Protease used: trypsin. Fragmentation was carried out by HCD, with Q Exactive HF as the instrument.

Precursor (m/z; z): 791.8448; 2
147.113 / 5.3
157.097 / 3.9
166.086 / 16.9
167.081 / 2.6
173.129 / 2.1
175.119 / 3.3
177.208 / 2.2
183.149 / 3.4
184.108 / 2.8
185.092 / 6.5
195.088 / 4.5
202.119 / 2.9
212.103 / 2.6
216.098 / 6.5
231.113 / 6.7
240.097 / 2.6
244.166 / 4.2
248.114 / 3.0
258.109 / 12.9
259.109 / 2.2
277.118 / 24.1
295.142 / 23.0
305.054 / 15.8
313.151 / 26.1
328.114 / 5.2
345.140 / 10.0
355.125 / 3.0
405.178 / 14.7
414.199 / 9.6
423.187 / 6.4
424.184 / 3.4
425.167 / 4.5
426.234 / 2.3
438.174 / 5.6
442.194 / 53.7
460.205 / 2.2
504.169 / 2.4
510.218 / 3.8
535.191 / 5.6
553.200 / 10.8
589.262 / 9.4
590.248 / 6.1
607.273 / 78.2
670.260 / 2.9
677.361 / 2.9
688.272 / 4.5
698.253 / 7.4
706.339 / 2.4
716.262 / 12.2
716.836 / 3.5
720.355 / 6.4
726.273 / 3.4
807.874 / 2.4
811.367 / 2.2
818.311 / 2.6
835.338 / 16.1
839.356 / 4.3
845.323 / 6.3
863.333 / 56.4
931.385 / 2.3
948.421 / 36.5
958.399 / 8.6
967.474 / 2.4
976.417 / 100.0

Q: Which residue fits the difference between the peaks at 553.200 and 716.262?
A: They sit 163.062 apart, and that matches tyrosine (Y) (residue mass 163.063).

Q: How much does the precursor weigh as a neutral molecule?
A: 1581.675 Da, i.e. (m/z − 1.00728) × 2.

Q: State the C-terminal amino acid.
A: F = phenylalanine.

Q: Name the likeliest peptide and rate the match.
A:
* HGAGDDYFIPSQEF, probability 99%

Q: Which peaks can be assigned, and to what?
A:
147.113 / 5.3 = ?
157.097 / 3.9 = int(PS-CO)
166.086 / 16.9 = y1+
167.081 / 2.6 = int(PS-H2O)
173.129 / 2.1 = ?
175.119 / 3.3 = ?
177.208 / 2.2 = ?
183.149 / 3.4 = ?
184.108 / 2.8 = ?
185.092 / 6.5 = int(PS)
195.088 / 4.5 = b2+
202.119 / 2.9 = ?
212.103 / 2.6 = ?
216.098 / 6.5 = int(SQ)
231.113 / 6.7 = ?
240.097 / 2.6 = int(QE-H2O)
244.166 / 4.2 = ?
248.114 / 3.0 = b3-H2O+
258.109 / 12.9 = int(QE)
259.109 / 2.2 = ?
277.118 / 24.1 = y2-H2O+
295.142 / 23.0 = int(PSQ-H2O)
305.054 / 15.8 = ?
313.151 / 26.1 = int(PSQ)
328.114 / 5.2 = ?
345.140 / 10.0 = int(SQE)
355.125 / 3.0 = ?
405.178 / 14.7 = y3-H2O+
414.199 / 9.6 = ?
423.187 / 6.4 = y3+
424.184 / 3.4 = ?
425.167 / 4.5 = ?
426.234 / 2.3 = int(IPSQ)
438.174 / 5.6 = b5+
442.194 / 53.7 = int(PSQE)
460.205 / 2.2 = ?
504.169 / 2.4 = ?
510.218 / 3.8 = y4+
535.191 / 5.6 = b6-H2O+
553.200 / 10.8 = b6+
589.262 / 9.4 = y5-H2O+
590.248 / 6.1 = y5-NH3+
607.273 / 78.2 = y5+
670.260 / 2.9 = ?
677.361 / 2.9 = ?
688.272 / 4.5 = a7+
698.253 / 7.4 = b7-H2O+
706.339 / 2.4 = ?
716.262 / 12.2 = b7+
716.836 / 3.5 = ?
720.355 / 6.4 = y6+
726.273 / 3.4 = ?
807.874 / 2.4 = ?
811.367 / 2.2 = ?
818.311 / 2.6 = ?
835.338 / 16.1 = a8+
839.356 / 4.3 = ?
845.323 / 6.3 = b8-H2O+
863.333 / 56.4 = b8+
931.385 / 2.3 = ?
948.421 / 36.5 = a9+
958.399 / 8.6 = b9-H2O+
967.474 / 2.4 = ?
976.417 / 100.0 = b9+

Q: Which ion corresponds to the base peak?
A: m/z: 976.417 | Ion: b9+ | Description: the first 9 residues (HGAGDDYFI), charge 1+

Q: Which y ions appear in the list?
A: y1, y3, y4, y5 and y6.

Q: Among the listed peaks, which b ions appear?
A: b2, b5, b6, b7, b8 and b9.